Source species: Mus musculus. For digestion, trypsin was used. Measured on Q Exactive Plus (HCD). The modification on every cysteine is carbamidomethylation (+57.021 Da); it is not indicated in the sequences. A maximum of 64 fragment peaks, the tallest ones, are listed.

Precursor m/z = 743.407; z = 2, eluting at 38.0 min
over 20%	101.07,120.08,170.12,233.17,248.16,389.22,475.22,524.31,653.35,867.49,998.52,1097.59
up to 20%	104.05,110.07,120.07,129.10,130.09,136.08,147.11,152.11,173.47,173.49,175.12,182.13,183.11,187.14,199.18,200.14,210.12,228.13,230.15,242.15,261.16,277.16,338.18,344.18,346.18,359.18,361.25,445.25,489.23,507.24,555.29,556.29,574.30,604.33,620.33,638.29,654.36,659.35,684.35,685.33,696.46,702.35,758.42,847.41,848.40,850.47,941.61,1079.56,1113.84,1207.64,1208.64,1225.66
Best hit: FIQVMK[hydroxyisobutyryl]EYLTK [0.90]
Mods: hydroxyisobutyrylation on K6
Molecular formula: C70H112N14O19S
Calculated monoisotopic mass: 1484.7949 Da
Explained intensity: 76%
Cleavages seen: 9 of 10
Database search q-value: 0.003
Observed mass: 1484.799 Da
Cleavage: one end was not made by the enzyme
Ions assigned: y_1+ (147.11) | y_2+ (248.16) | y_3+ (361.25) | y_4+ (524.31) | y_5+ (653.35) | y_6+ (867.49) | y_7+ (998.52) | y_8+ (1097.59) | y_9+ (1225.66) | b_2+ (261.16) | b_3+ (389.22) | y_1-H2O+ (129.10) | y_1-NH3+ (130.09) | y_2-H2O+ (230.15) | y_9-H2O+ (1207.64) | y_9-H2O++ (604.33) | a_2+ (233.17) | internal QV-CO (200.14) | internal QV (228.13) | internal IQ (242.15) | internal YL (277.16) | internal K[hydroxyisobutyryl]E (344.18) | internal MK[hydroxyisobutyryl] (346.18) | internal QVM (359.18) | internal VMK[hydroxyisobutyryl] (445.25) | internal MK[hydroxyisobutyryl]E (475.22) | internal K[hydroxyisobutyryl]EY-H2O (489.23) | internal K[hydroxyisobutyryl]EY (507.24) | internal K[hydroxyisobutyryl]EYL (620.33) | internal MK[hydroxyisobutyryl]EY (638.29) | immonium Q (101.07) | immonium M (104.05) | immonium F (120.08) | immonium Y (136.08)